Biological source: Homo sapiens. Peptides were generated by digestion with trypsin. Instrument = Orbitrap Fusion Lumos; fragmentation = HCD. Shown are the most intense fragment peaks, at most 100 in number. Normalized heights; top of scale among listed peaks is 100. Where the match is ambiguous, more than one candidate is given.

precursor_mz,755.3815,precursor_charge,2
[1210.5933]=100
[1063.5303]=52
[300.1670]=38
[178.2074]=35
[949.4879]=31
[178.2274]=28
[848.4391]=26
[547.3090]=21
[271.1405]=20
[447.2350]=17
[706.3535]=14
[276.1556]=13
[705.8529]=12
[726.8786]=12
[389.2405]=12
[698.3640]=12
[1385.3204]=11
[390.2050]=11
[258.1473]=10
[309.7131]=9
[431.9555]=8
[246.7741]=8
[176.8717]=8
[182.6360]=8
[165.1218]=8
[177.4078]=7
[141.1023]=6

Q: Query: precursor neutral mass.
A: 1508.748 Da, i.e. (m/z − 1.00728) × 2.

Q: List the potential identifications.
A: GK[GG]FNTSDVSAIEK
Confidence in the match: high, 99%

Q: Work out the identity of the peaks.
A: 276.1556: y2 | 389.2405: y3 | 547.3090: y5 | 848.4391: y8 | 949.4879: y9 | 1063.5303: y10 | 1210.5933: y11 | 726.8786: y12^2 | 300.1670: b2 | 447.2350: b3 | 258.1473: y2-H2O